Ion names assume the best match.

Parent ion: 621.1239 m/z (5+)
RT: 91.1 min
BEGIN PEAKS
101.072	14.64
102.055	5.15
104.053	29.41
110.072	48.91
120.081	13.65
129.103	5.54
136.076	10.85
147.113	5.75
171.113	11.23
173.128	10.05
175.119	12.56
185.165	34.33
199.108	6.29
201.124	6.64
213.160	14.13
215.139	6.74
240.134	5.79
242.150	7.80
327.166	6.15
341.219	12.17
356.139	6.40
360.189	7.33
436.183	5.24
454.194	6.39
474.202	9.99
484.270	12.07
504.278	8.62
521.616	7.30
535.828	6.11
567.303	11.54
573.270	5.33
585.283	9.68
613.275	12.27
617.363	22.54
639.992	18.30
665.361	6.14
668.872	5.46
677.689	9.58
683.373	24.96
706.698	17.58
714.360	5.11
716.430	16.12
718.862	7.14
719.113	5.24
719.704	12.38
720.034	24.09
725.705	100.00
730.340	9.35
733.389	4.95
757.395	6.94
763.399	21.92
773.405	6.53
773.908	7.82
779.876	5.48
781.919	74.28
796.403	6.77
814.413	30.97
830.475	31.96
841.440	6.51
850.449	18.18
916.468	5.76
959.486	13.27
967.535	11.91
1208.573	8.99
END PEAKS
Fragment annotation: 175.119: y1, 504.278: y4, 617.363: y5, 716.430: y6, 830.475: y7, 967.535: y8, 484.270: y8²⁺, 668.872: y12²⁺, 733.389: y13²⁺, 781.919: y14²⁺, 521.616: y14³⁺, 850.449: y15²⁺, 567.303: y15³⁺, 959.486: y17²⁺, 639.992: y17³⁺, 677.689: y18³⁺, 706.698: y19³⁺, 725.705: y20³⁺, 763.399: y21³⁺, 213.160: b2, 341.219: b3, 683.373: b7, 814.413: b8, 773.405: y14-NH3²⁺, 841.440: y15-H2O²⁺, 665.361: b7-H2O, 796.403: b8-H2O, 185.165: a2, 171.113: internal IG, 173.128: internal SL-CO, 199.108: internal PT, 201.124: internal SL, 242.150: internal IQ, 327.166: internal QPT, 356.139: internal SMH, 474.202: internal PTSGM, 101.072: imm. Q, 102.055: imm. E, 104.053: imm. M, 110.072: imm. H, 773.908: y14-NH3²⁺ M+1
ID: VIQPTSGMIGSLSMHPELANAHNVIVTER
Probability: 99%
Modifications: none | Calculated mass: 3100.5798 Da | Cleavages seen: 18 of 28 | Order taken from the database: V1-I2, P4-G7, S13-M14, L18-A21, V26-E28

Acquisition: The sample under study is from Homo sapiens. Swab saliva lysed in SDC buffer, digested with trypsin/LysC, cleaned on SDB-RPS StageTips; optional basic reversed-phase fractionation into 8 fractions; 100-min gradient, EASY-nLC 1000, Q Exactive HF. Recorded for this sample: material: saliva; clinical group: healthy; fraction: 2. Peptides were produced with trypsin as the protease. The experiment used HCD for fragmentation.